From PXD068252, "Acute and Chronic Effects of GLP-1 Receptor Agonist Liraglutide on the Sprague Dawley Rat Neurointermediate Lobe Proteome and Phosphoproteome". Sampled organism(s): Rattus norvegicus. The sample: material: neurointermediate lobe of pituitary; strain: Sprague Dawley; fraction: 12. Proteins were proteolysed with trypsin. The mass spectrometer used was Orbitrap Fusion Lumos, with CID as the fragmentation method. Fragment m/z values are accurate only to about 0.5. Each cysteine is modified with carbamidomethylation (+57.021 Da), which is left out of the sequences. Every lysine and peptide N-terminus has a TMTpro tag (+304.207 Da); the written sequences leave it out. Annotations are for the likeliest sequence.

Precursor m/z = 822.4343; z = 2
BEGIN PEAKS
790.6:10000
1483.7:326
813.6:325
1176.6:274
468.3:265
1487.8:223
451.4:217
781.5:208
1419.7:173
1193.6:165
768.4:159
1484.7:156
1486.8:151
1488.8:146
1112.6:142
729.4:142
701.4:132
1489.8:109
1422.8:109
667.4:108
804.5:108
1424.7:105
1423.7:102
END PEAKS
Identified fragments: 451.4: y1; 667.4: y3; 1176.6: y8; 468.3: b1; 729.4: b4; 1193.6: b8; 813.6: prec-H2O²⁺
Candidates, best first:
* YGGFM[+15.9949]TSEK	0.90
Chemical formula: C61[13C]14H116N12[15N]4O22S; Theoretical neutral mass: 1642.8522 Da; Precursor mass error: +1.1 ppm; Share of listed intensity explained: 11%; Backbone bonds with an ion: 4 of 8; Protein match: Pro-opiomelanocortin (Pomc, P01194); Position in protein: 205-213; Precursor neutral mass: 1642.854 Da